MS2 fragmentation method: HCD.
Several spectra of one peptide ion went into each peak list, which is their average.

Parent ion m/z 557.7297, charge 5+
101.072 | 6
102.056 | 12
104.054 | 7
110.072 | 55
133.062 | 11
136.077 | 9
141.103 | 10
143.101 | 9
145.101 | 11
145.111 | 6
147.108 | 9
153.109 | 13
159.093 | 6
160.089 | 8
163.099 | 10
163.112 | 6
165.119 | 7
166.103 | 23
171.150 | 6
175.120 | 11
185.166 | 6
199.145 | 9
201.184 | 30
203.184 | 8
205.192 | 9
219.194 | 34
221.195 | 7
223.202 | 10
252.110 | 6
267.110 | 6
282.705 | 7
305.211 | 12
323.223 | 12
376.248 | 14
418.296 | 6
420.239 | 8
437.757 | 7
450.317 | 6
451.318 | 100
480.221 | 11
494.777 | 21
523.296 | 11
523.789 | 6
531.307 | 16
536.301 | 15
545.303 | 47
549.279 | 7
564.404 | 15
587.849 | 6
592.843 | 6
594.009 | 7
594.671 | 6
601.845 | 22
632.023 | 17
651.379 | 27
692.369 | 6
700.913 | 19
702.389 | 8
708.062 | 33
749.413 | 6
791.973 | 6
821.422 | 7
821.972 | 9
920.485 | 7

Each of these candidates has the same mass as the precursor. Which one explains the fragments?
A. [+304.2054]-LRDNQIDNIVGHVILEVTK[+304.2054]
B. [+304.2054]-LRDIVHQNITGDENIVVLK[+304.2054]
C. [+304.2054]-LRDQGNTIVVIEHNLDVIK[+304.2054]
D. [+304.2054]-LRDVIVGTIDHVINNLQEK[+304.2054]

C fits best.

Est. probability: 0.99
Peak annotations:
101.072,immonium Q
102.056,immonium E
110.072,immonium H
171.150,int(VV-CO)
199.145,int(VV)
252.110,int(HN)
267.110,int(EH)
282.705,y(2)++
305.211,intact tag
418.296,b(1)+
437.757,b(5)++
451.318,y(1)+
480.221,int(HNLD)
494.777,b(6)++
536.301,b(7)-H2O++
545.303,b(7)++
564.404,y(2)+
592.843,b(8)-H2O++
594.009,b(13)+++
601.845,b(8)++
632.023,b(14)+++
651.379,b(9)++
700.913,b(10)++
708.062,b(16)+++
791.973,y(11)++
821.972,b(12)++